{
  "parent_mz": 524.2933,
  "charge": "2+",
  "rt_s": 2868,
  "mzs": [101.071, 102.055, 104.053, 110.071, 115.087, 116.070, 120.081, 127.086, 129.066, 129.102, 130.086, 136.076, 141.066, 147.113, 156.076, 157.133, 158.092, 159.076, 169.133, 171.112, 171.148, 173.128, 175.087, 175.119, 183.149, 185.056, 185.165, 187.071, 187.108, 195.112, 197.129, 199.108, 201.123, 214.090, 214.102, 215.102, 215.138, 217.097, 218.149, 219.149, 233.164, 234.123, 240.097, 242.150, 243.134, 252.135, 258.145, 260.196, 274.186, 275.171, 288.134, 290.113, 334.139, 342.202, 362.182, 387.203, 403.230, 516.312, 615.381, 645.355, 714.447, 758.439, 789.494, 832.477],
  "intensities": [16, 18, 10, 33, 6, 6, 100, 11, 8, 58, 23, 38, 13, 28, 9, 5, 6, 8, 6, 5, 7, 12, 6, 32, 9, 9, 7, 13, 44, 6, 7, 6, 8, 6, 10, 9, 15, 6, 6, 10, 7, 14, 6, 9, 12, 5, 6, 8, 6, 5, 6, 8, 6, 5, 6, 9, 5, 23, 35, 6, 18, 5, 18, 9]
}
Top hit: EGFVVK[Glutaryl]VR
P(correct): 0.90
Molecular formula: C48H78N12O14
Calculated monoisotopic mass: 1046.5760 Da
Intensity explained: 31%
Precursor neutral mass: 1046.572 Da
Fragment ions:
102.055 → a1
120.081 → imm. F
158.092 → y1-NH3
159.076 → a2
175.119 → y1
187.071 → b2
274.186 → y2
334.139 → b3
403.230 → internal GFVV
516.312 → y3
615.381 → y4
714.447 → y5

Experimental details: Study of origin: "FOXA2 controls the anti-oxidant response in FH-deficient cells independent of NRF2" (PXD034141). The biological source of the sample is Mus musculus. Proteins were cut into peptides with trypsin. Peptides were fragmented with HCD and the spectra were recorded on Q Exactive HF.